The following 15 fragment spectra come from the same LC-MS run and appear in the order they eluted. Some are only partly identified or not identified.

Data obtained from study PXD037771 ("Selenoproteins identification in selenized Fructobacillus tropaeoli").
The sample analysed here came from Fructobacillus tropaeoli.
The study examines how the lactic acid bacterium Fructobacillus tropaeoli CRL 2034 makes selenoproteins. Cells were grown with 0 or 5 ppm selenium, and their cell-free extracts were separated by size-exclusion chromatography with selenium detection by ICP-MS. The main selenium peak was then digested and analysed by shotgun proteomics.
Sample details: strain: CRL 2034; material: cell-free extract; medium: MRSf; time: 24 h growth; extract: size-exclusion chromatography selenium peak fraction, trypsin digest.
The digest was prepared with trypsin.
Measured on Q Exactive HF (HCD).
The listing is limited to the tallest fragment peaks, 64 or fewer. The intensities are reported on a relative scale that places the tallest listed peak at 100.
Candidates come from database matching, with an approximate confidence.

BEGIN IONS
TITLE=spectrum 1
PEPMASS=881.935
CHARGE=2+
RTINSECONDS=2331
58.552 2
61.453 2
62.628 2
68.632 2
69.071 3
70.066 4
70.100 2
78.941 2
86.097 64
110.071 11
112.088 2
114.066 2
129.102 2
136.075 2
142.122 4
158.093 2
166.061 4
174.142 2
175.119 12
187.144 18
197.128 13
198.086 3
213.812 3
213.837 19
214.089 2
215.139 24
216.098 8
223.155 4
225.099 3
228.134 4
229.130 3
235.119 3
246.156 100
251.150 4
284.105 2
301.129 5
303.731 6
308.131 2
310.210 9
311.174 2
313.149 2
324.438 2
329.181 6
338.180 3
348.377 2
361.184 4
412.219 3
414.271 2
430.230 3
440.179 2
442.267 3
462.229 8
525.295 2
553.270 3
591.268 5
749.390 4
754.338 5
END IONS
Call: ITINTSHIEYETDAR
ID confidence: firm
Ion assignments: 86.097 (imm L/I), 110.071 (imm H), 112.088 (imm R-NH3), 136.075 (imm Y), 158.093 (y1-NH3), 175.119 (y1), 187.144 (a2), 197.128 (b2-H2O), 198.086 (internal NT-H2O), 215.139 (b2), 216.098 (internal NT), 223.155 (internal HI-CO), 225.099 (internal SH), 228.134 (internal IN), 229.130 (y2-NH3), 246.156 (y2), 251.150 (internal HI), 310.210 (b3-H2O), 329.181 (internal TIN), 338.180 (internal SHI), 361.184 (y3), 414.271 (a4), 430.230 (internal TINT), 442.267 (b4), 462.229 (y4), 525.295 (b5-H2O), 591.268 (y5), 749.390 (b7-H2O), 754.338 (y6)

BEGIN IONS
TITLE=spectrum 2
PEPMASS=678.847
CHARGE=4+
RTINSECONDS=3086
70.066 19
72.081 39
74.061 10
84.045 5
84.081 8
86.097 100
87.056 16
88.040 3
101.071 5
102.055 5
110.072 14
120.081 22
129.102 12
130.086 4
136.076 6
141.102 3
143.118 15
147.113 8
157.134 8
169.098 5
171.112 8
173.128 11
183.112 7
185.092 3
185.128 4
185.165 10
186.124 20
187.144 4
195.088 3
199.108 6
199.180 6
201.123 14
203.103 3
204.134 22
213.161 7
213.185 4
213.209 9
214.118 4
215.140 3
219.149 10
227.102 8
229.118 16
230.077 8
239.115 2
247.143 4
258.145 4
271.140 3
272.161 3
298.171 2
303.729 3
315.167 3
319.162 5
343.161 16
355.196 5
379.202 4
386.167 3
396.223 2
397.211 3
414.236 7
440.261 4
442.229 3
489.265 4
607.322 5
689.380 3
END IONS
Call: LDNVGITTITGHAEFVDTHTVAVDGK isolated at M+2
ID confidence: good
Ion assignments: 72.081 (imm V), 74.061 (y1(2+)), 84.045 (imm E-H2O), 84.081 (imm K-NH3), 86.097 (imm L/I), 87.056 (imm N), 88.040 (imm D), 102.055 (imm E), 110.072 (imm H), 120.081 (imm F), 129.102 (y1-H2O), 130.086 (y1-NH3), 143.118 (internal GI-CO), 147.113 (y1), 171.112 (internal GI), 185.092 (internal TT-H2O), 186.124 (y2-H2O), 187.144 (internal IT-CO), 195.088 (internal GH), 201.123 (a2), 203.103 (internal TT), 204.134 (y2), 214.118 (internal NV), 215.140 (internal IT), 219.149 (internal FV-CO), 229.118 (b2), 230.077 (internal DN), 239.115 (internal TH), 247.143 (internal FV), 271.140 (internal NVG), 272.161 (internal GIT), 315.167 (a3), 319.162 (y3), 343.161 (b3), 386.167 (internal DNVG), 414.236 (a4), 442.229 (b4), 489.265 (y5), 689.380 (y7)

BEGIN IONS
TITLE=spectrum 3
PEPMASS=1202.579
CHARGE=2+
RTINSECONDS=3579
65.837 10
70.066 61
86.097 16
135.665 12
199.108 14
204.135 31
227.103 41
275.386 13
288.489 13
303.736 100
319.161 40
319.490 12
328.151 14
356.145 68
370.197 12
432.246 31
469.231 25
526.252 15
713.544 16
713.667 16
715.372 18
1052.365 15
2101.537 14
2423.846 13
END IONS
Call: GLPEEIQTAYQENGGTPWLDGK isolated at M+1
ID confidence: tentative
Ion assignments: 70.066 (imm P), 86.097 (imm L/I), 204.135 (y2), 319.161 (y3), 356.145 (internal PEE), 432.246 (y4), 469.231 (internal LPEE), 526.252 (b5), 715.372 (y6)

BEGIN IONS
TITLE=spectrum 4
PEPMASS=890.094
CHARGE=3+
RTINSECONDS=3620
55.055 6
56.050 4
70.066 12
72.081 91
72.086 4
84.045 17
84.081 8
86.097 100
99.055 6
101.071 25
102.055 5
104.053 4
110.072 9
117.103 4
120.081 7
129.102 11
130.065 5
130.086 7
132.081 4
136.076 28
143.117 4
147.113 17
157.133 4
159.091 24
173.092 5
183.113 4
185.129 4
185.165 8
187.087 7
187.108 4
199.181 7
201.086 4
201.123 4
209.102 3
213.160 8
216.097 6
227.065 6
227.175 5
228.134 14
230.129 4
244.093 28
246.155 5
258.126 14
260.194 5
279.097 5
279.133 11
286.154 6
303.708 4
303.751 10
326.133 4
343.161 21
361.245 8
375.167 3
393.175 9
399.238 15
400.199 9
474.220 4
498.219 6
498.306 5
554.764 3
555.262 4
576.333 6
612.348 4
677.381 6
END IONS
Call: AWAGHSQEQLVQDVYDYTSQTIK isolated at M+1
ID confidence: fair
Ion assignments: 72.081 (imm V), 84.045 (imm E-H2O), 84.081 (imm K-NH3), 86.097 (imm L/I), 101.071 (imm Q), 102.055 (imm E), 110.072 (imm H), 129.102 (y1-H2O), 130.086 (y1-NH3), 136.076 (imm Y), 147.113 (y1), 159.091 (imm W), 185.165 (internal LV-CO), 213.160 (internal LV), 216.097 (internal SQ), 228.134 (internal VQ), 230.129 (a2), 244.093 (internal QD), 258.126 (b2), 260.194 (y2), 279.097 (internal YD), 343.161 (internal VQD), 361.245 (y3), 498.219 (b9(2+)), 554.764 (b10(2+)), 555.262 (b10(2+) M+1), 576.333 (y5), 677.381 (y6)

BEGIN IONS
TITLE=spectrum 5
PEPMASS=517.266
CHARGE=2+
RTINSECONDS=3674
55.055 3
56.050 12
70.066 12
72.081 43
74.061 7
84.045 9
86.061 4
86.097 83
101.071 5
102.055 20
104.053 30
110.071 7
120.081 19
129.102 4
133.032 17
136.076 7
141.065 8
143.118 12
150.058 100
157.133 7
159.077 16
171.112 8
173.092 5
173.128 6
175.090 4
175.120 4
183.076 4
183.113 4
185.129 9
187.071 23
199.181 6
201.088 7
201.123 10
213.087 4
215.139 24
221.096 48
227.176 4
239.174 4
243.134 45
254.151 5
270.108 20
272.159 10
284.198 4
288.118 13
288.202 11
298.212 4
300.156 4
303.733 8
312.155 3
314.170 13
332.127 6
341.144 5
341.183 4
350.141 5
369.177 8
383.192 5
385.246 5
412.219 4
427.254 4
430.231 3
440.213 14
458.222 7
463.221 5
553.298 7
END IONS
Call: GETVAIIEAM
ID confidence: firm
Ion assignments: 72.081 (imm V), 74.061 (imm T), 84.045 (imm E-H2O), 86.097 (imm L/I), 102.055 (imm E), 104.053 (imm M), 143.118 (internal VA-CO), 150.058 (y1), 157.133 (internal AI-CO), 159.077 (a2), 171.112 (internal VA), 173.092 (internal EA-CO), 173.128 (internal TV-CO), 183.076 (internal EA-H2O), 183.113 (internal TV-H2O), 185.129 (internal AI), 187.071 (b2), 199.181 (internal II-CO), 201.088 (internal EA), 201.123 (internal TV), 215.139 (internal IE-CO), 221.096 (y2), 227.176 (internal II), 243.134 (internal IE), 254.151 (internal TVA-H2O), 270.108 (b3-H2O), 272.159 (internal TVA), 284.198 (internal VAI), 288.118 (b3), 298.212 (internal AII), 314.170 (internal IEA), 332.127 (y3-H2O), 350.141 (y3), 369.177 (b4-H2O), 385.246 (internal TVAI), 427.254 (internal AIIE), 430.231 (a5), 440.213 (b5-H2O), 458.222 (b5), 463.221 (y4), 553.298 (b6-H2O)

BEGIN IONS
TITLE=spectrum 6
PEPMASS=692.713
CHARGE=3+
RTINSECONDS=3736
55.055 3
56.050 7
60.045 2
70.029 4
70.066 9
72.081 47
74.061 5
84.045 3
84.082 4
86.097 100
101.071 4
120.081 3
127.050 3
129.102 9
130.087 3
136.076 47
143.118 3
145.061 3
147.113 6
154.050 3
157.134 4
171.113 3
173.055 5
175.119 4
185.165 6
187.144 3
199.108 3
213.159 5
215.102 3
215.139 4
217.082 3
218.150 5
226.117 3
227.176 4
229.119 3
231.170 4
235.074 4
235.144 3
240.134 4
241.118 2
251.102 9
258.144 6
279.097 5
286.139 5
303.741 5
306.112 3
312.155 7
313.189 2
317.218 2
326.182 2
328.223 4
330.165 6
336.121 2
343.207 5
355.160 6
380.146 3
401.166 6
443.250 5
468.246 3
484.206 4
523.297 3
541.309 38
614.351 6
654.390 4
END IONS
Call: N(deam)GLDTLLVYTGVSKPAEVAK
ID confidence: speculative
Ion assignments: 60.045 (imm S), 70.066 (imm P), 72.081 (imm V), 74.061 (y1(2+)), 84.045 (imm E-H2O), 84.082 (imm K-NH3), 86.097 (imm L/I), 129.102 (y1-H2O), 130.087 (y1-NH3), 136.076 (imm Y), 143.118 (internal GL-CO), 145.061 (a2), 147.113 (y1), 171.113 (internal GL), 173.055 (b2), 185.165 (internal LV-CO), 187.144 (internal TL-CO), 213.159 (internal LV), 215.139 (internal TL), 217.082 (internal DT), 218.150 (y2), 227.176 (internal LL), 229.119 (internal LD), 258.144 (a3), 286.139 (b3), 312.155 (internal LDT-H2O), 313.189 (internal SKP), 317.218 (y3), 328.223 (internal TLL), 330.165 (internal LDT), 401.166 (b4), 443.250 (internal LDTL), 468.246 (internal PAEVA), 484.206 (b5-H2O), 614.351 (y6)

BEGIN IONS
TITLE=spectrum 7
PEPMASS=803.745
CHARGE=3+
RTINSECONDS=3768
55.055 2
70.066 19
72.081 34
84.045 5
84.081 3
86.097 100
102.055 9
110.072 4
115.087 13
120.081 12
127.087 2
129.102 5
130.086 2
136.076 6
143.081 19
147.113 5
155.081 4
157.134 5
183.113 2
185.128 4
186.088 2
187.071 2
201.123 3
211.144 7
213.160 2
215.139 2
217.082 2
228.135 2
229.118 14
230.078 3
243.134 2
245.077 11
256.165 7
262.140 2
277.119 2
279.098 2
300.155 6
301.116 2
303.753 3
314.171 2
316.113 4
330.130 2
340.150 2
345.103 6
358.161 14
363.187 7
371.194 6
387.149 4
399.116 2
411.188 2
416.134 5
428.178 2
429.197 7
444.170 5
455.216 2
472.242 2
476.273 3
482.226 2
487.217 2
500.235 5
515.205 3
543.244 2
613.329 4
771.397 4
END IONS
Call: AALDELANDDVVIDAIGTHITDK
ID confidence: good
Ion assignments: 72.081 (imm V), 84.045 (imm E-H2O), 84.081 (imm K-NH3), 86.097 (imm L/I), 102.055 (imm E), 110.072 (imm H), 115.087 (a2), 129.102 (y1-H2O), 130.086 (y1-NH3), 143.081 (b2), 147.113 (y1), 157.134 (internal AL-CO), 185.128 (internal AL), 186.088 (internal AN), 187.071 (internal DA), 201.123 (internal LD-CO), 213.160 (internal VI), 215.139 (internal IT), 217.082 (internal TD), 229.118 (internal LD), 230.078 (internal ND), 243.134 (internal EL), 245.077 (internal DE), 256.165 (b3), 262.140 (y2), 300.155 (internal ALD), 301.116 (internal AND), 314.171 (internal ELA), 330.130 (internal DDV), 340.150 (internal LDE-H2O), 345.103 (internal NDD), 358.161 (internal LDE), 363.187 (y3), 371.194 (b4), 429.197 (internal ALDE), 444.170 (internal NDDV), 472.242 (a5), 476.273 (y4), 482.226 (b5-H2O), 500.235 (b5), 771.397 (y7)

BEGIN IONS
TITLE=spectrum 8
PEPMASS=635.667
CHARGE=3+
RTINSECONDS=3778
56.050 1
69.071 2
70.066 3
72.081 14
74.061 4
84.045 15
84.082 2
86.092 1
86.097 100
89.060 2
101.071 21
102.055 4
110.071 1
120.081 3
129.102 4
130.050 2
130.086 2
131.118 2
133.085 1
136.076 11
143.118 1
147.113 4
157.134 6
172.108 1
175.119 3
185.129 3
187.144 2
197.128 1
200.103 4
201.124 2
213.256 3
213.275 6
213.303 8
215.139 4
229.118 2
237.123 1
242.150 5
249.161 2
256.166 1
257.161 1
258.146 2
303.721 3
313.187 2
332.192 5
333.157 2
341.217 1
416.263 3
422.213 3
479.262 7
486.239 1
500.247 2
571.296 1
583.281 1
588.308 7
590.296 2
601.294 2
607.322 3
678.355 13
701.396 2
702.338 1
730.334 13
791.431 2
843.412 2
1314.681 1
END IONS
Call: DRLDTELQAAIAQFGQK isolated at M+1
ID confidence: firm
Ion assignments: 74.061 (y1(2+)), 84.045 (imm E-H2O), 84.082 (imm K-NH3), 86.097 (imm L/I), 101.071 (imm Q), 102.055 (imm E), 120.081 (imm F), 129.102 (y1-H2O), 130.086 (y1-NH3), 147.113 (y1), 157.134 (internal AI-CO), 172.108 (internal QA-CO), 185.129 (internal AI), 200.103 (internal QA), 201.124 (internal LD-CO), 229.118 (internal LD), 242.150 (internal LQ), 256.166 (internal AAI), 257.161 (y2-H2O), 258.146 (y2-NH3), 313.187 (internal LQA), 332.192 (y3), 333.157 (internal QFG), 422.213 (b7(2+)), 479.262 (y4), 486.239 (b8(2+)), 500.247 (b4), 583.281 (b5-H2O), 590.296 (y5-NH3), 601.294 (b5), 607.322 (y5), 678.355 (y6), 702.338 (a6), 730.334 (b6), 791.431 (y7), 843.412 (b7)

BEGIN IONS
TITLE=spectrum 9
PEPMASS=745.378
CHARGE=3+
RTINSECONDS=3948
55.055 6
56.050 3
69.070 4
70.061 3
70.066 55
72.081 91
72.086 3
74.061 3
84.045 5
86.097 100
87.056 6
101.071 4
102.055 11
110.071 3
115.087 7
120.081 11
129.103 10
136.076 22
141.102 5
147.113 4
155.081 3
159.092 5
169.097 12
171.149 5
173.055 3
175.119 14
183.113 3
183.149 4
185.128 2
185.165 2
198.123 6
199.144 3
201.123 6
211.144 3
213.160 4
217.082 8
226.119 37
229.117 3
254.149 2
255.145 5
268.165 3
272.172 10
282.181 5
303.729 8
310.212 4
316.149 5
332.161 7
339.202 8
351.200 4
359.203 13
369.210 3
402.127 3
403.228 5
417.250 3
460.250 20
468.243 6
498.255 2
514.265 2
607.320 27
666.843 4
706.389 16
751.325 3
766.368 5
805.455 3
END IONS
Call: GDNDGPIVYPAISEVVFTSPR isolated at M+1
ID confidence: good
Ion assignments: 70.066 (imm P), 72.081 (imm V), 74.061 (imm T), 84.045 (imm E-H2O), 86.097 (imm L/I), 87.056 (imm N), 102.055 (imm E), 120.081 (imm F), 136.076 (imm Y), 141.102 (internal PA-CO), 155.081 (internal GP), 169.097 (internal PA), 171.149 (internal VV-CO), 173.055 (b2), 175.119 (y1), 183.113 (internal IS-H2O), 183.149 (internal PI-CO), 185.128 (internal AI), 185.165 (internal IV-CO), 199.144 (internal VV), 201.123 (internal IS), 211.144 (internal PI), 213.160 (internal IV), 217.082 (internal SE), 229.117 (internal EV), 255.145 (y2-NH3), 268.165 (internal GPI), 272.172 (y2), 282.181 (internal PAI), 310.212 (internal PIV), 316.149 (internal SEV), 332.161 (internal YPA), 359.203 (y3), 402.127 (b4), 403.228 (y7(2+)), 460.250 (y4), 498.255 (internal PAISE), 607.320 (y5), 706.389 (y6), 751.325 (b8-NH3), 805.455 (y7)

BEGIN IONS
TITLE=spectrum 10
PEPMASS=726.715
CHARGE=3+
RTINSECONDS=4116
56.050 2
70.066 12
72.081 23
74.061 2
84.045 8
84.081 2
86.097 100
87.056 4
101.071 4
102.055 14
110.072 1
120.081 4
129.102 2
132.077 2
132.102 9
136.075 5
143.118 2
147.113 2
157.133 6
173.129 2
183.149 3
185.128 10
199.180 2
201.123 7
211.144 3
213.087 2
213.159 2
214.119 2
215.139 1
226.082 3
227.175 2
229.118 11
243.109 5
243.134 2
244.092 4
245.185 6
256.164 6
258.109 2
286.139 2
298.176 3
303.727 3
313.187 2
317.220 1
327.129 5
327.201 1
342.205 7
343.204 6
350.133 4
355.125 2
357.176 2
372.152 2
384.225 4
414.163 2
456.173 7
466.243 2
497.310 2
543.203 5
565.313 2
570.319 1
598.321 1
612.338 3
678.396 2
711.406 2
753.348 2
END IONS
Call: IAAAGLDVVNQEPISPDNELL
ID confidence: good
Ion assignments: 70.066 (imm P), 72.081 (imm V), 84.045 (imm E-H2O), 86.097 (imm L/I), 87.056 (imm N), 101.071 (imm Q), 102.055 (imm E), 132.102 (y1), 157.133 (a2), 173.129 (internal IS-CO), 183.149 (internal PI-CO), 185.128 (b2), 201.123 (internal IS), 211.144 (internal PI), 213.087 (internal PD), 214.119 (internal VN), 215.139 (internal EL-CO), 226.082 (internal NE-H2O), 227.175 (y2-H2O), 229.118 (internal LD), 243.109 (internal NQ), 243.134 (internal EL), 244.092 (internal NE), 245.185 (y2), 256.164 (b3), 258.109 (internal QE), 286.139 (internal GLD), 298.176 (internal PIS), 313.187 (internal VVN), 327.129 (internal PDN), 327.201 (b4), 357.176 (internal NEL), 372.152 (internal NQE), 384.225 (b5), 414.163 (internal SPDN), 456.173 (internal PDNE), 497.310 (b6), 612.338 (b7), 711.406 (b8)

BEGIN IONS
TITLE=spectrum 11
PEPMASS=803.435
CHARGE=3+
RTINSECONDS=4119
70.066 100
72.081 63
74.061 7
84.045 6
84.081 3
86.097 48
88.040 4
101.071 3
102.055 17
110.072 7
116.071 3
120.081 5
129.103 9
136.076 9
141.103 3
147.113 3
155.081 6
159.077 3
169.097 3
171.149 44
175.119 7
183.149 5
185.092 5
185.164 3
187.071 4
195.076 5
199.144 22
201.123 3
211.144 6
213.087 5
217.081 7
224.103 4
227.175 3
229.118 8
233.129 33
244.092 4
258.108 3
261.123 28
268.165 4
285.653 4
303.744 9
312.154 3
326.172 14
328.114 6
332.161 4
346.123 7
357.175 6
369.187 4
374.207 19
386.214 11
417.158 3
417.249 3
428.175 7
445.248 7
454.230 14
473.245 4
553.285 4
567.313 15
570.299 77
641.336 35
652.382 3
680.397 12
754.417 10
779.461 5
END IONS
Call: VVPLDQILVETDAPYLAPSPNR isolated at M+1
ID confidence: good
Ion assignments: 70.066 (imm P), 72.081 (imm V), 74.061 (imm T), 84.045 (imm E-H2O), 86.097 (imm L/I), 88.040 (imm D), 101.071 (imm Q), 102.055 (imm E), 136.076 (imm Y), 141.103 (internal AP-CO), 159.077 (internal DA-CO), 169.097 (internal AP), 171.149 (a2), 175.119 (y1), 183.149 (internal PL-CO), 185.092 (internal PS), 187.071 (internal DA), 199.144 (b2), 201.123 (internal LD-CO), 211.144 (internal PL), 217.081 (internal TD), 227.175 (internal IL), 229.118 (internal LD), 233.129 (internal PY-CO), 244.092 (internal DQ), 261.123 (internal PY), 285.653 (y5(2+)), 326.172 (internal PLD), 328.114 (internal ETD-H2O), 332.161 (internal APY), 346.123 (internal ETD), 357.175 (internal LDQ), 369.187 (y3-NH3), 374.207 (internal PYL), 386.214 (y3), 417.158 (internal ETDA), 445.248 (internal APYL), 454.230 (internal PLDQ), 473.245 (y4), 567.313 (internal PLDQI), 570.299 (y5), 641.336 (y6), 680.397 (internal PLDQIL), 754.417 (y7)

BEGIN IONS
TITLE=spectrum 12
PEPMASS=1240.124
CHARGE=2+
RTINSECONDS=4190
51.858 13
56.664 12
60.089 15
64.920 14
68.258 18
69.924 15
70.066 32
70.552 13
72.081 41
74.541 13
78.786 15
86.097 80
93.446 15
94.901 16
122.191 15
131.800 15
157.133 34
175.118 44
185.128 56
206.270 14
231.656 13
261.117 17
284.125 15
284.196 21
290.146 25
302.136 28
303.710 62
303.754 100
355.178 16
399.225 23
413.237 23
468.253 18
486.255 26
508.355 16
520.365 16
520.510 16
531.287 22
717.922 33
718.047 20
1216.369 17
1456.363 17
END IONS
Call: AIVSDLTDFQTDLAGATIDQIDR isolated at M+1
ID confidence: fair
Ion assignments: 72.081 (imm V), 86.097 (imm L/I), 157.133 (a2), 175.118 (y1), 185.128 (b2), 284.125 (internal VSD-H2O), 284.196 (b3), 290.146 (y2), 302.136 (internal VSD), 486.255 (b5), 531.287 (y4)

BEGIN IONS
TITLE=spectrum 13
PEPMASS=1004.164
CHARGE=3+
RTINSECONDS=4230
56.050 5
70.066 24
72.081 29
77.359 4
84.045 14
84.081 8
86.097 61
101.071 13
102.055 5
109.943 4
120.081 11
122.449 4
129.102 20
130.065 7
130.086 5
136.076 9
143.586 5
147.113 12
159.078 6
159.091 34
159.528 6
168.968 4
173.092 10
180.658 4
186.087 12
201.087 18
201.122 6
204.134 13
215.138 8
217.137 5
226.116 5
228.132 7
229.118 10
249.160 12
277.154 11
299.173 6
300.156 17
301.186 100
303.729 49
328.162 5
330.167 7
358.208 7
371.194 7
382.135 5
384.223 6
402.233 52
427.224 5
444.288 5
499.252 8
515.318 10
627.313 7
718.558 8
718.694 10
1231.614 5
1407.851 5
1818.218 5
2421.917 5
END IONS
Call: AEVAQQVSNQSSSDWGQMLTYALLTPGK isolated at M+1
ID confidence: good
Ion assignments: 70.066 (imm P), 72.081 (imm V), 84.045 (imm E-H2O), 84.081 (imm K-NH3), 86.097 (imm L/I), 101.071 (imm Q), 102.055 (imm E), 129.102 (y1-H2O), 130.086 (y1-NH3), 136.076 (imm Y), 147.113 (y1), 159.091 (imm W), 173.092 (a2), 186.087 (internal GQ), 201.087 (b2), 201.122 (internal EV-CO), 204.134 (y2), 215.138 (internal LT), 228.132 (internal QV), 229.118 (internal EV), 249.160 (y5-H2O(2+)), 299.173 (internal VAQ), 300.156 (b3), 301.186 (y3), 328.162 (internal AQQ), 371.194 (b4), 384.223 (y4-H2O), 402.233 (y4), 499.252 (b5), 515.318 (y5), 627.313 (b6)

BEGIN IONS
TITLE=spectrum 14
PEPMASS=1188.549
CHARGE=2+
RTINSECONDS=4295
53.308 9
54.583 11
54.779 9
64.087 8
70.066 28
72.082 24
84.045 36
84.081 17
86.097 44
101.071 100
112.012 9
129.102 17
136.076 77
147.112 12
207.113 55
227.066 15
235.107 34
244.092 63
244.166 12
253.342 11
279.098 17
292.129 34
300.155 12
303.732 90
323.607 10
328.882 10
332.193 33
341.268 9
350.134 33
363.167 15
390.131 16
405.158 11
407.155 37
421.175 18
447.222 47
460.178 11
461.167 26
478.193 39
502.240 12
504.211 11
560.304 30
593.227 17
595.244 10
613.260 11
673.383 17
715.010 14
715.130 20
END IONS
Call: AYQDYADATAMMADALILDGQK isolated at M+1
ID confidence: good
Ion assignments: 84.045 (imm Q-NH3), 84.081 (imm K-NH3), 86.097 (imm L/I), 101.071 (imm Q), 129.102 (y1-H2O), 136.076 (imm Y), 147.112 (y1), 207.113 (a2), 235.107 (b2), 300.155 (internal DAL), 332.193 (y3), 350.134 (internal DYA), 363.167 (b3), 407.155 (internal YQD), 421.175 (internal YADA), 447.222 (y4), 460.178 (b4-H2O), 461.167 (b4-NH3), 478.193 (b4), 560.304 (y5), 673.383 (y6)

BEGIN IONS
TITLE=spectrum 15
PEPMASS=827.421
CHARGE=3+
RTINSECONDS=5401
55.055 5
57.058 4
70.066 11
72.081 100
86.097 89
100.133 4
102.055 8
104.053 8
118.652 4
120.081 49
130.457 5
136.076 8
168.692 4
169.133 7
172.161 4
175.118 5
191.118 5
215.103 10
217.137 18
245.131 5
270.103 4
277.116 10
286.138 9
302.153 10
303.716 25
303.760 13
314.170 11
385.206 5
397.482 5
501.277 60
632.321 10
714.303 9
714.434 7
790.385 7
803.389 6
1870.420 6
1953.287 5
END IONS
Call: IMGMVDGVLLVVDAFEGTMPQTR isolated at M+1
ID confidence: good
Ion assignments: 70.066 (imm P), 72.081 (imm V), 86.097 (imm L/I), 102.055 (imm E), 104.053 (imm M), 120.081 (imm F), 175.118 (y1), 215.103 (internal VD), 217.137 (a2), 245.131 (b2), 277.116 (internal FE), 286.138 (internal VDA), 302.153 (b3), 314.170 (internal VVD), 385.206 (internal DGVL), 501.277 (y4), 632.321 (y5), 790.385 (y7)